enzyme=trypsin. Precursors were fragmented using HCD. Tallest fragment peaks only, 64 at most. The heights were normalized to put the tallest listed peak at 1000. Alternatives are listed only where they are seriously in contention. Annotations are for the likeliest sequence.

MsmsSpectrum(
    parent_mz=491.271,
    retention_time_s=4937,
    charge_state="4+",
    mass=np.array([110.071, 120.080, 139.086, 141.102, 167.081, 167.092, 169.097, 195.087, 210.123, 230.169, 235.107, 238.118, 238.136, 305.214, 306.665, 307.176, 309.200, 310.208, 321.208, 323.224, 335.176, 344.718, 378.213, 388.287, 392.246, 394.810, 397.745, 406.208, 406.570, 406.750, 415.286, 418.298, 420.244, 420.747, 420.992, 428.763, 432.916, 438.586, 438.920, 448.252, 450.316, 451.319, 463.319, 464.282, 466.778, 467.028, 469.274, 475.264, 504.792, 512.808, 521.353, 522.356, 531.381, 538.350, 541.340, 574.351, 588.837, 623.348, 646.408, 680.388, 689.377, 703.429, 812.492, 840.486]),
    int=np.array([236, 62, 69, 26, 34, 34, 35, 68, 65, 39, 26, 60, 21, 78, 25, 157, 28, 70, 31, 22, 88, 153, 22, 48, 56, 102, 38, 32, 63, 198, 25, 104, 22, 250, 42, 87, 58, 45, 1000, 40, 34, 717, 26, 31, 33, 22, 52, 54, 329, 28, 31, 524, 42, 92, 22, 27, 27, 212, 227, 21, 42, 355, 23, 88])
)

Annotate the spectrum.
451.319: y1, 522.356: y2, 703.429: b4, 504.792: b7^2, 420.747: b5^2, 110.071: imm. H, 646.408: b3, 623.348: b10-98^2, 344.718: y4-98^2, 418.298: b1, 840.486: b5, 428.763: y6-98^2, 305.214: intact tag, 310.208: y3^2, 195.087: GH internal, 469.274: b6^2, 531.381: b2, 169.097: PA internal, 167.092: GH-28 internal, 466.778: p-98^4, 464.282: y7-98^2, 512.808: y8-98^2, 588.837: b9^2, 141.102: PA-28 internal, 812.492: a5, 467.028: p-98^4 M+1

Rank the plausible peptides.
- (+304.21)-LLDGHPAPAS(+79.97)PAK(+304.21)	confident, 99%

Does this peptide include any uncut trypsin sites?
No site was missed.

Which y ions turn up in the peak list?
y1, y2 and y3.

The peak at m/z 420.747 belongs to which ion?
The m/z 420.747 peak is b5^2, meaning the first 5 residues (LLDGH), charge 2+.